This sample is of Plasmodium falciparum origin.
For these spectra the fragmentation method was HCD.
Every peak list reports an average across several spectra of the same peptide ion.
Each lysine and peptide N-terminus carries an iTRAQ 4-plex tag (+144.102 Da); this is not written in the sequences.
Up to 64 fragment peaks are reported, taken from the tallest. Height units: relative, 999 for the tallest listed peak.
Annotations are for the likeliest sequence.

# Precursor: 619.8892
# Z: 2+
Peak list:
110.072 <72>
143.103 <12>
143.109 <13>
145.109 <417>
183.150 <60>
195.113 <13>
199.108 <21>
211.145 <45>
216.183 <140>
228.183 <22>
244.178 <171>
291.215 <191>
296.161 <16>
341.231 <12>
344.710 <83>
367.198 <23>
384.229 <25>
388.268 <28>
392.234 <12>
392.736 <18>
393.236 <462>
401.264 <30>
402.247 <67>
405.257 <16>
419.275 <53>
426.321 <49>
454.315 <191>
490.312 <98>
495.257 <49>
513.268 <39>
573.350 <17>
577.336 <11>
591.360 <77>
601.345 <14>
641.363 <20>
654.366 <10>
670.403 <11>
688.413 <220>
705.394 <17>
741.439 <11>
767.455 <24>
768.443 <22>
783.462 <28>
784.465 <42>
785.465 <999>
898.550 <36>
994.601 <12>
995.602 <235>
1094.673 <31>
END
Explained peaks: y1 +K at 291.215, y2 +Q at 419.275, y3 +A at 490.312, y4 +T at 591.360, y5 +P at 688.413, y5(2+) at 344.710, y6 +P at 785.465, y6(2+) at 393.236, y7 +L at 898.550, y8 +P at 995.602, b1 +V at 244.178, b2 +P at 341.231, b3 +L at 454.315, y2-H2O at 401.264, y2-NH3 at 402.247, y4-H2O at 573.350, y5-H2O at 670.403, y6-H2O at 767.455, y6-NH3 at 768.443, y6-H2O(2+) at 384.229, a1 at 216.183, a3 at 426.321, PL-CO internal at 183.150, PP internal at 195.113, PT internal at 199.108, PL internal at 211.145, PPT internal at 296.161, PPTA internal at 367.198, PLPP internal at 405.257, PPTAQ internal at 495.257, PLPPTA internal at 577.336, cleaved tag at 145.109
Peptide call: VPLPPTAQK
Confidence in the match: 0.99
Runners-up: none
Mods: only the fixed ones; Formula: C52[13C]6H99N13[15N]2O14; Matched intensity: 91%; Residues the ladder does not order: none